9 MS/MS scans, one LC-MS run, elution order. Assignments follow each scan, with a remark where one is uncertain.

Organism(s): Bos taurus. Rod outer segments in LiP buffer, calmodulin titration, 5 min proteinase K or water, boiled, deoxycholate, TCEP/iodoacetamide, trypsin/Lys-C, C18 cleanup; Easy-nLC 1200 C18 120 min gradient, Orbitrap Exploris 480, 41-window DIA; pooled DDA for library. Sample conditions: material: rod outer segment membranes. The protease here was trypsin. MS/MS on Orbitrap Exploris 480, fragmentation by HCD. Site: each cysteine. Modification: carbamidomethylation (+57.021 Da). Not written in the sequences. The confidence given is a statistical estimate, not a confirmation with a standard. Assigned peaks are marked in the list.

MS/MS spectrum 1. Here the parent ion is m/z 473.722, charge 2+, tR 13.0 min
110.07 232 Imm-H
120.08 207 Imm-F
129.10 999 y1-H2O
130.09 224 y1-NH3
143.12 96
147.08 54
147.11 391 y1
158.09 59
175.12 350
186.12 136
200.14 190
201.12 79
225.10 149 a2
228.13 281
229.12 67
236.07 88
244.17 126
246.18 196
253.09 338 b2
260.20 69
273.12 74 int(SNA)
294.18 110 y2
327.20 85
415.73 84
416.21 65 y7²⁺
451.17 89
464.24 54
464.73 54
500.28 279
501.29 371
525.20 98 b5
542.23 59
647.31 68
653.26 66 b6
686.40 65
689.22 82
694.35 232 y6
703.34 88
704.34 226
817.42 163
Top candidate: DHSNAQFK [confident]
Intensity explained: 47%
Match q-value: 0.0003
Protein's organism: Bos taurus
Order not fixed by the main ion series: S3-A5

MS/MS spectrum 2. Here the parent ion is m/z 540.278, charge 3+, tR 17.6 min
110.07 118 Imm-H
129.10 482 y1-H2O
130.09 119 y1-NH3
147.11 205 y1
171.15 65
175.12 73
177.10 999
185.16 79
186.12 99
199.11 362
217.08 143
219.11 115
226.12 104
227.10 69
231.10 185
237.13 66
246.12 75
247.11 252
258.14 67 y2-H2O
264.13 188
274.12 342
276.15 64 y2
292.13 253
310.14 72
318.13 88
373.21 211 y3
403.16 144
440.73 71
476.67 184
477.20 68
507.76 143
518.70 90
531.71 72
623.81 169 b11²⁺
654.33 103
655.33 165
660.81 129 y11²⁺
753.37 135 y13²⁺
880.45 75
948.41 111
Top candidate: LGKPRPEDHTDPEK [probable]
Intensity explained: 26%
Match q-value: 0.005
Protein's organism: Bos taurus
Order not fixed by the main ion series: G2-K3, P4-D11

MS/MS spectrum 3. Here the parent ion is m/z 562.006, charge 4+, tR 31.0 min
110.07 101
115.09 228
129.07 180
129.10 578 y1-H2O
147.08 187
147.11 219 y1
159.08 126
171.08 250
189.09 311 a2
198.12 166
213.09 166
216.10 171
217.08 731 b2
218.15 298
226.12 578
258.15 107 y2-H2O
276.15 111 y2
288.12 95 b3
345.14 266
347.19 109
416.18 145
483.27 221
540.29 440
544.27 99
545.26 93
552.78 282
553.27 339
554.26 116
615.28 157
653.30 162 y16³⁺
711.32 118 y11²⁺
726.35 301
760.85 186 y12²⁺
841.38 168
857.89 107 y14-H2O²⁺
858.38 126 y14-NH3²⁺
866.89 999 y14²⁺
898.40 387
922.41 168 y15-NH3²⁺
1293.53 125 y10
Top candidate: TDAPQPDVKEDEEEKEEEK [probable]
Intensity explained: 43%
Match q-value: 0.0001
Protein's organism: Bos taurus
Order not fixed by the main ion series: T1-D2, P4-Q5, P6-D7, E10-E17

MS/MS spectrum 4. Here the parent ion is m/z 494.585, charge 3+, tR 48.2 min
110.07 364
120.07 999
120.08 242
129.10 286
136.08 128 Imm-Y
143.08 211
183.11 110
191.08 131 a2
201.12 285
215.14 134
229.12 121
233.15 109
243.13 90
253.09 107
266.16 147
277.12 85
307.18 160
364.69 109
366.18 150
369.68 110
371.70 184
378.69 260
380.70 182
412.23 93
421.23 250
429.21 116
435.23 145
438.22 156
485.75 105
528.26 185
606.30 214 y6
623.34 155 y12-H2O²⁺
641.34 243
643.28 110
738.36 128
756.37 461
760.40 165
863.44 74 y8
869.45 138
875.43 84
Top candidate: SMSTVIEKPGGGYR [possible]

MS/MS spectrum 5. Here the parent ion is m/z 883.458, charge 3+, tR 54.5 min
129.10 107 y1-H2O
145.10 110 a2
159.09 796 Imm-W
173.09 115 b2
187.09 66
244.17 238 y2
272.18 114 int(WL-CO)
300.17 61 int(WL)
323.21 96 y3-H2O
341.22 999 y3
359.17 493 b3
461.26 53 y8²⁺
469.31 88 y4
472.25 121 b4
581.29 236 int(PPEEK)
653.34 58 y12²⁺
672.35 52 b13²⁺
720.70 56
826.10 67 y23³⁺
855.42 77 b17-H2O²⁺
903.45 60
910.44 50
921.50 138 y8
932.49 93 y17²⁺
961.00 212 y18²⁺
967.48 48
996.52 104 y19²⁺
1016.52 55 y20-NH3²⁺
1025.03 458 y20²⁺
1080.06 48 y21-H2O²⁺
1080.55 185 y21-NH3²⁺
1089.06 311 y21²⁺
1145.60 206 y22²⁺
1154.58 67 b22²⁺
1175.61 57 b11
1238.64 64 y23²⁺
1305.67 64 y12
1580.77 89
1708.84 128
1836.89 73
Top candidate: TAWLQGAGPHRPAPGETPPEEKPPK [confident]
Intensity explained: 91%
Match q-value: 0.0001
Protein's organism: Bos taurus
Order not fixed by the main ion series: T1-A2, P9-R11, P12-A13, P14-T17, P18-E21, P24-K25

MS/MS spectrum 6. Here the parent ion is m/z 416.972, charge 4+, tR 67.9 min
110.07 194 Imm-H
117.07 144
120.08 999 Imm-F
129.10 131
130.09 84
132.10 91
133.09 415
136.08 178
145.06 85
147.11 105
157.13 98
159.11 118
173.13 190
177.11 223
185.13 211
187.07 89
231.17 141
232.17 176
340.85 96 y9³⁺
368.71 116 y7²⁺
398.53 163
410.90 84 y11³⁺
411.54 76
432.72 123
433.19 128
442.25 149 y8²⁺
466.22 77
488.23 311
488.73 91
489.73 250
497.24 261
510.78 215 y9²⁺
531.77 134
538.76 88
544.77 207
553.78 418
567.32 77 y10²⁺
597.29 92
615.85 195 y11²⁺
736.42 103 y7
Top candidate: FGETPIHFPGGRPPR [probable]
Intensity explained: 31%
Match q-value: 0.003
Protein's organism: Bos taurus
Order not fixed by the main ion series: F1-T4, P9-R15

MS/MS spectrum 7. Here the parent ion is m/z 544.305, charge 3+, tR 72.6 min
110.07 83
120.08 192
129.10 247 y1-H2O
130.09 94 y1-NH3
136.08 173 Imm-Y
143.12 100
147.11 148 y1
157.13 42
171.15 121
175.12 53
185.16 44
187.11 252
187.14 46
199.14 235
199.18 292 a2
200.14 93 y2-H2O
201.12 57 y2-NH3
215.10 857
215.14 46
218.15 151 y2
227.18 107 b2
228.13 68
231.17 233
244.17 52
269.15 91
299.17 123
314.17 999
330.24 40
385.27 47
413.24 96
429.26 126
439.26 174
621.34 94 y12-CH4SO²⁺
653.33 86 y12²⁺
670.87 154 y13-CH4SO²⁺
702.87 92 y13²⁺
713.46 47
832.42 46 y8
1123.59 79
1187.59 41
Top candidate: LIVGLM[+15.9949]RPPAYADAK [probable]
Intensity explained: 30%
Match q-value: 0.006
Protein's organism: Bos taurus
Order not fixed by the main ion series: G4-R7, P8-D13

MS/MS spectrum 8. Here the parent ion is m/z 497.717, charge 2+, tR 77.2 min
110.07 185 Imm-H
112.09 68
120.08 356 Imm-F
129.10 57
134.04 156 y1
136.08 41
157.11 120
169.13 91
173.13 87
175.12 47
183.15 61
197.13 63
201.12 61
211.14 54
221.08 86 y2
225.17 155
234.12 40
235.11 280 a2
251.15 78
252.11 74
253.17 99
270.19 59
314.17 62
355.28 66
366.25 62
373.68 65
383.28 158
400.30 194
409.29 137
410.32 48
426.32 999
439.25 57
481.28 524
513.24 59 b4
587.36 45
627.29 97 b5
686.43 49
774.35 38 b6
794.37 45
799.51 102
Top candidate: DFLHNFSD [probable]
Intensity explained: 25%
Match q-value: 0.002
Protein's organism: Bos taurus
Order not fixed by the main ion series: D1-H4

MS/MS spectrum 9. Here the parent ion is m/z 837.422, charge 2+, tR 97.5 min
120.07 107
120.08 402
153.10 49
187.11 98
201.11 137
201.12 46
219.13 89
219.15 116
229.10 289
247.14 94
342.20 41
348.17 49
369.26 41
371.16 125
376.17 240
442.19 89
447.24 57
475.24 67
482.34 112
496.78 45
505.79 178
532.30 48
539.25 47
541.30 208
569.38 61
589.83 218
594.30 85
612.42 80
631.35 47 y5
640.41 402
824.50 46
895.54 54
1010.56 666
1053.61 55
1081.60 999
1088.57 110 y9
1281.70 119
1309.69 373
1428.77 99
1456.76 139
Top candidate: ELDDISQEISQLQR [possible]